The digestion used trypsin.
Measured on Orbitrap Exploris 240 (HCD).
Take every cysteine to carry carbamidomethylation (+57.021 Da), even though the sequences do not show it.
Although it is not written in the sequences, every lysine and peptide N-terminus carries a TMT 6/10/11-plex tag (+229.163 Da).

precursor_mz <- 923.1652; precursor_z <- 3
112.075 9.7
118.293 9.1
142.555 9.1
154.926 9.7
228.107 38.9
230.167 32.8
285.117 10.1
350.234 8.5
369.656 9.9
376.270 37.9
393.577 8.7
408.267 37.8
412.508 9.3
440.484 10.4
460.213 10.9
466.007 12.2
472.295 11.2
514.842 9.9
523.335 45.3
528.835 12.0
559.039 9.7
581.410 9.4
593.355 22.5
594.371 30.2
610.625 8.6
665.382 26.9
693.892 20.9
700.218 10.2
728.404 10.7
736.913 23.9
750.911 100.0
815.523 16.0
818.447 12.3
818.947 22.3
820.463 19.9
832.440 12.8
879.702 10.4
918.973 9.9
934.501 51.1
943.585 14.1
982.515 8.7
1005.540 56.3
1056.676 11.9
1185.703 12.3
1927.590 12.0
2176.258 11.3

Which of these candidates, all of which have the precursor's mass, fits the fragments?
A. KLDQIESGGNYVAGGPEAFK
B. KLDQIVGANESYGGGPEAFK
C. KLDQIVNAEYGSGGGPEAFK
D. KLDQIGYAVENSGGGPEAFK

A, that is, KLDQIESGGNYVAGGPEAFK.

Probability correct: 99%
Annotated peaks: 230.167 tag ion, 376.270 y1, 408.267 b3++, 472.295 b4++, 523.335 y2, 528.835 b5++, 593.355 b6++, 594.371 y3, 665.382 b8++, 693.892 b9++, 750.911 b10++, 815.523 b3, 820.463 y5, 832.440 b11++, 934.501 y7, 943.585 b4, 1005.540 y8, 1185.703 b6